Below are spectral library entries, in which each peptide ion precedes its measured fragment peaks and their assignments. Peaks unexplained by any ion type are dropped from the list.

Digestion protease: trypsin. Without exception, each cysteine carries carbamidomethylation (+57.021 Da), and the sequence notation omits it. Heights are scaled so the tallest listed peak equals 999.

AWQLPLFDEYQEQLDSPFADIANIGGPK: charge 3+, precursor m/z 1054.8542
101.071, 754 (Imm-Q)
129.102, 130 (y1-H2O)
136.076, 306 (Imm-Y)
217.134, 143 (int. PF-CO)
230.128, 205 (a2)
244.166, 148 (y2)
245.128, 144 (int. PF)
258.125, 535 (b2)
301.186, 134 (y3)
315.144, 157 (int. WQ)
358.209, 436 (y4)
386.182, 999 (b3)
431.190, 194 (int. PFAD)
471.289, 205 (y5)
473.240, 217 (int. PLFD)
499.265, 285 (b4)
585.344, 308 (y6)
656.369, 387 (y7)
769.458, 213 (y8)
884.482, 477 (y9)
955.519, 445 (y10)
1199.644, 556 (y12)
1286.674, 220 (y13)
1401.706, 235 (y14)
Conf.: 0.99